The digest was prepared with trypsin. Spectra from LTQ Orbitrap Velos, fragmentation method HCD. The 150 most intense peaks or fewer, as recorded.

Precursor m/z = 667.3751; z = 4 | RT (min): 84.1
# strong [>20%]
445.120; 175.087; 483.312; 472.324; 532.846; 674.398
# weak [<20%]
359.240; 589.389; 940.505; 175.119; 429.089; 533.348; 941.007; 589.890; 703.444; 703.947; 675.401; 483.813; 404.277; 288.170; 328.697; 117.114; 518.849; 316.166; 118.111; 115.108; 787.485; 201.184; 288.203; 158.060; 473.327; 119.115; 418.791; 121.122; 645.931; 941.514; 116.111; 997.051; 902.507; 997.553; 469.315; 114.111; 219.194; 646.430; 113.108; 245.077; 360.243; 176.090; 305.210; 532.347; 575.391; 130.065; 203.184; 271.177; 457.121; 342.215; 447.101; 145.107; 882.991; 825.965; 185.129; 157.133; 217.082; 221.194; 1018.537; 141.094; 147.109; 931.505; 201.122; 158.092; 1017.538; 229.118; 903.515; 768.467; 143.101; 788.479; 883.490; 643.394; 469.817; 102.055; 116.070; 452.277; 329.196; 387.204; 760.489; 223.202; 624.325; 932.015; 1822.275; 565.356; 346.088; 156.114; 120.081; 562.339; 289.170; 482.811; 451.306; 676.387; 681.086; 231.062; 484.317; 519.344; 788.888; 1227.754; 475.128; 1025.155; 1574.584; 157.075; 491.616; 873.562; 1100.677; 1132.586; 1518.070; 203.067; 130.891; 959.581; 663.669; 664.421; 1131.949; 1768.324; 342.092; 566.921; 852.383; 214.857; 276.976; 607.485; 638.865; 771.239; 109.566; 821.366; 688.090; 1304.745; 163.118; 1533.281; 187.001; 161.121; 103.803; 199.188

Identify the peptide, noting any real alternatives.
[iTRAQ8plex]-VK[iTRAQ8plex]EVLLDEDDDLW[Oxidation]IALR
P(correct): 90%
Competing matches: none

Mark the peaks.
483.312,b3^2+
472.324,y4
532.846,b4^2+
674.398,y5
359.240,y3
589.389,b5^2+
940.505,b11^2+
175.119,y1
533.348,b4^2+ iso1
941.007,b11^2+ iso1
589.890,b5^2+ iso1
703.444,b7^2+
703.947,b7^2+ iso1
675.401,y5 iso1
483.813,b3^2+ iso1
404.277,b1
288.170,int(LW[Oxidation]-28)
117.114,reporter
316.166,int(LW[Oxidation])
118.111,reporter
115.108,reporter
787.485,y6
288.203,y2
473.327,y4 iso1
119.115,reporter
418.791,b2^2+
121.122,reporter
645.931,b6^2+
941.514,b11^2+ iso2
116.111,reporter
997.051,b12^2+
902.507,y7
997.553,b12^2+ iso1
114.111,reporter
646.430,b6^2+ iso1
113.108,reporter
245.077,int(DE)
360.243,y3 iso1
305.210,cleaved tag
271.177,y2-17
342.215,y3-17
882.991,b10^2+
185.129,int(IA)
157.133,int(IA-28)
217.082,int(DE-28)
1018.537,y8 iso1
931.505,b11-18^2+
201.122,int(EV-28)
158.092,y1-17
1017.538,y8
229.118,int(EV)
903.515,y7 iso1
788.479,y6 iso1
883.490,b10^2+ iso1
102.055,immonium E
387.204,int(W[Oxidation]IA)
932.015,b11-18^2+ iso1
346.088,int(DDD)
289.170,int(LW[Oxidation]-28) iso1
231.062,int(DD)
484.317,b3^2+ iso2
475.128,int(DEDD)
203.067,int(DD-28)

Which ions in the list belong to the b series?
b1, b2, b3, b4, b5, b6, b7, b10, b11 and b12.